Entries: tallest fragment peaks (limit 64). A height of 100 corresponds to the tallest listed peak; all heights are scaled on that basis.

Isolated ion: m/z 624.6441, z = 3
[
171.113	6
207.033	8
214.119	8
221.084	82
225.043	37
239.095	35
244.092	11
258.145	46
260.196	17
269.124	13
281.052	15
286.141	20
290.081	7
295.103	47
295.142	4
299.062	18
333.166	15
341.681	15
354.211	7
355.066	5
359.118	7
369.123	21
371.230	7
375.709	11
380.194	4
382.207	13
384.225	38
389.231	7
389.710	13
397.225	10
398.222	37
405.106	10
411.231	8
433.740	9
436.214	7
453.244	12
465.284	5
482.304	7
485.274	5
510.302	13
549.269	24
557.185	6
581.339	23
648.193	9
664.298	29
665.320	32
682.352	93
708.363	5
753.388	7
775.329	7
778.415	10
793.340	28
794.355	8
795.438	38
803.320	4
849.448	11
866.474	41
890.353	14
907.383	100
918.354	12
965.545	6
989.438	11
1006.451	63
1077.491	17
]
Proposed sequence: D[+57.0215]LKPGNLAVNEDC[+57.0215]ELK
Reliability: 55%
Other contenders: [+57.0215]-DLKPGNLAVNEDC[+57.0215]ELK (prob. 10%)
The site of the modification is ambiguous.
Peak assignments (top candidate): y7 at 907.383, b6 at 682.352, y8 at 1006.451, a2 at 258.145, b8 at 866.474, b7 at 795.438, b7^2 at 398.222, b6-NH3 at 665.320, y5 at 664.298, y6 at 793.340, y4 at 549.269, b2 at 286.141, y2 at 260.196, y9 at 1077.491, b6-NH3^2 at 333.166, b6^2 at 341.681, y7-NH3 at 890.353, internal-PGN at 269.124, b7-NH3^2 at 389.710, internal-PGNL at 382.207, internal-PGNLA at 453.244, b8-NH3 at 849.448, internal-NE at 244.092, internal-EDC[+57.0215] at 405.106, b7-NH3 at 778.415, b8^2 at 433.740, internal-VN at 214.119, internal-C[+57.0215]E at 290.081, y3-H2O at 371.230, y6-H2O at 775.329, internal-NED at 359.118, internal-AV at 171.113, b9 at 965.545

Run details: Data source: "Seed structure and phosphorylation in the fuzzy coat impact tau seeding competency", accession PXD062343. Organism(s): Homo sapiens. Conditions of this sample: treatment: GSK3 beta + SAPK4 (MAPK13) + CK1 delta kinases. Enzyme used for proteolysis: trypsin. For these measurements the instrument was Orbitrap Exploris 480 and fragmentation was done by HCD.